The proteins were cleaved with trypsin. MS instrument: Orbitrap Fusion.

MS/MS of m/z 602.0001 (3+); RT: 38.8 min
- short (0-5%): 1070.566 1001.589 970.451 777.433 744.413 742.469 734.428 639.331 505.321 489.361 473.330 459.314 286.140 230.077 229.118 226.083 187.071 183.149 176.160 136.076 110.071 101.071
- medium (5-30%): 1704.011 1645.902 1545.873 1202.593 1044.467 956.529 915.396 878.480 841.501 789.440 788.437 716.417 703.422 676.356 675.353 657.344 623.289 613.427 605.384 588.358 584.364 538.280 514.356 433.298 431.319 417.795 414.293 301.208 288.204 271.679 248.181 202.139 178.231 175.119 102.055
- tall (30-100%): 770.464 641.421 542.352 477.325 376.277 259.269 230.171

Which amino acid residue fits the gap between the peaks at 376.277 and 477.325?
It works out to 101.048, which fits threonine (T) (residue mass 101.048).

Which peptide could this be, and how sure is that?
[+229.1629]-ALQVEADNEQTK[+229.1629]
Reliability: 99%
Close rivals: none

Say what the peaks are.
* 101.071 = imm(Q)
* 102.055 = imm(E)
* 187.071 = internal AD
* 229.118 = internal VE
* 230.077 = internal DN
* 230.171 = intact tag
* 301.208 = b1
* 376.277 = y1
* 414.293 = b2
* 459.314 = y2-H2O
* 477.325 = y2
* 514.356 = a3
* 542.352 = b3
* 588.358 = y3-NH3
* 605.384 = y3
* 613.427 = a4
* 641.421 = b4
* 716.417 = y4-H2O
* 734.428 = y4
* 742.469 = a5
* 770.464 = b5
* 841.501 = b6
* 956.529 = b7
* 1070.566 = b8

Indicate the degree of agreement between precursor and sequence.
Expected m/z 601.9999; deviation +0.3 ppm.

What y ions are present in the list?
y1, y2, y3 and y4.

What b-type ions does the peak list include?
b1, b2, b3, b4, b5, b6, b7 and b8.